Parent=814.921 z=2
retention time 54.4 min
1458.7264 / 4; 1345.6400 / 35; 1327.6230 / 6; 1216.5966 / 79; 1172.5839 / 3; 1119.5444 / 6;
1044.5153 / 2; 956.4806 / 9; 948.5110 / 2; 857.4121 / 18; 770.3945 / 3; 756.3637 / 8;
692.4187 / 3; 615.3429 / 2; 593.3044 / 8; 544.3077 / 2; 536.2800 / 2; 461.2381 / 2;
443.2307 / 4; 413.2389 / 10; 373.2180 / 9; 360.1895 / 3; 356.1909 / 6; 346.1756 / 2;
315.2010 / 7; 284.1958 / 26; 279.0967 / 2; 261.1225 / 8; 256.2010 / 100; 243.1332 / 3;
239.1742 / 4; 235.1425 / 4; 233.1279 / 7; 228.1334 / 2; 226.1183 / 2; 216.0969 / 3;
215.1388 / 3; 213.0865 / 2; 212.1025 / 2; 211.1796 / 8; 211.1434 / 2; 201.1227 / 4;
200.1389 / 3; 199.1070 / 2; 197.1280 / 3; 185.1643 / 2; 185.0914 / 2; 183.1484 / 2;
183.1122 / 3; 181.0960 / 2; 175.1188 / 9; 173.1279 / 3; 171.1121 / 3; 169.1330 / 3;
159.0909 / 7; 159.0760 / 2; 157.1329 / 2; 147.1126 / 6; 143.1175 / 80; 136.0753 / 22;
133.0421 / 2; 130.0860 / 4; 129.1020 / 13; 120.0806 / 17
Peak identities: a2 256.20, a1 143.12, y10 1216.60, y11 1345.64, b2 284.20, immonium Y 136.08, y7 857.41, b3 413.24, y1 175.12, y3 373.22, y8 956.48, int(PY) 261.12, y6 756.36, y5 593.30, int(PY-CO) 233.13, y11-H2O 1327.62, y9 1119.54, y3-NH3 356.19, y12 1458.73, int(VT) 201.12, b1 171.11, int(IE) 243.13, int(IE-CO) 215.14, int(VT-H2O) 183.11, int(PYV) 360.19, int(VT-CO) 173.13, int(PYVT) 461.24, int(PT) 199.11, y4 536.28, int(PT-H2O) 181.10
Hits:
  (cam)-LIEPYVTYGYPTR (80%)

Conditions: Organism of origin: Phaeodactylum tricornutum. Sample conditions: material: cells. The protein sample was treated with trypsin for digestion. The instrument was Q Exactive Plus.